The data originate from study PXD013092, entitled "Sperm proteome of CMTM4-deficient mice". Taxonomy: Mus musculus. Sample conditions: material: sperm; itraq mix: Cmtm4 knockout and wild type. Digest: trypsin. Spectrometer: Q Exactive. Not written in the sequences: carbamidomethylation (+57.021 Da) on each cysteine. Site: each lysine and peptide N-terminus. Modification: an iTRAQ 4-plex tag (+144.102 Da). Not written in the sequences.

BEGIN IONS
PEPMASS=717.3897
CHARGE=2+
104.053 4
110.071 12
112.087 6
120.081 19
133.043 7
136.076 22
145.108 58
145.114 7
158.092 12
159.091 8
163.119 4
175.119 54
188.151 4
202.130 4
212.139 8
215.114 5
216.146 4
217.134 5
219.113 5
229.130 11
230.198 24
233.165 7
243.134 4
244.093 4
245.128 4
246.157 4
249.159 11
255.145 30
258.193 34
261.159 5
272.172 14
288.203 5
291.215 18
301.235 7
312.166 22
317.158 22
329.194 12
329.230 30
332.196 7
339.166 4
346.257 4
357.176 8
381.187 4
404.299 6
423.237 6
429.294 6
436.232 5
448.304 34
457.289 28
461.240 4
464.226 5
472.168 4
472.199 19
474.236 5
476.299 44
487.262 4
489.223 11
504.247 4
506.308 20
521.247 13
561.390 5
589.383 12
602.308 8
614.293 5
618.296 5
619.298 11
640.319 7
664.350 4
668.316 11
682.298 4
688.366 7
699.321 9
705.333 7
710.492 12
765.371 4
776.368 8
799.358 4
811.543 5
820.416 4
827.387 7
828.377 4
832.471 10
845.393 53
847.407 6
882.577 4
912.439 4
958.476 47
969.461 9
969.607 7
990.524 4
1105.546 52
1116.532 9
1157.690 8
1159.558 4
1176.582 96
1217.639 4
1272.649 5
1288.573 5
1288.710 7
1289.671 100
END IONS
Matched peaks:
m/z 175.119: y1+ +R
m/z 272.172: y2+ +P
m/z 329.194: y3+ +G
m/z 489.223: y4+ +C
m/z 602.308: y5+ +L
m/z 845.393: y7+ +EN
m/z 958.476: y8+ +I
m/z 1105.546: y9+ +F
m/z 1176.582: y10+ +A
m/z 258.193: b1+ +L
m/z 329.230: b2+ +A
m/z 476.299: b3+ +F
m/z 589.383: b4+ +I
m/z 832.471: b6+ +EN
m/z 158.092: y1-NH3+
m/z 255.145: y2-NH3+
m/z 312.166: y3-NH3+
m/z 472.199: y4-NH3+
m/z 699.321: y6-NH3+
m/z 827.387: y7-H2O+
m/z 1159.558: y10-NH3+
m/z 230.198: a1+
m/z 301.235: a2+
m/z 448.304: a3+
m/z 561.390: a4+
m/z 219.113: int. AF
m/z 233.165: int. FI-CO
m/z 243.134: int. IE
m/z 244.093: int. EN
m/z 261.159: int. FI
m/z 332.196: int. AFI
m/z 339.166: int. IEN-H2O
m/z 357.176: int. IEN
m/z 461.240: int. AFIE
m/z 504.247: int. FIEN
m/z 112.087: immonium R-NH3
m/z 120.081: immonium F
m/z 133.043: immonium C(cam)
m/z 145.108: whole tag
Candidate: LAFIENLCGPR (prob. 0.99)
Theoretical neutral mass: 1432.7619 Da
Backbone bonds with an ion: 9 of 10
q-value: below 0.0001
Neutral mass: 1432.765 Da
Order taken from the database: E5-N6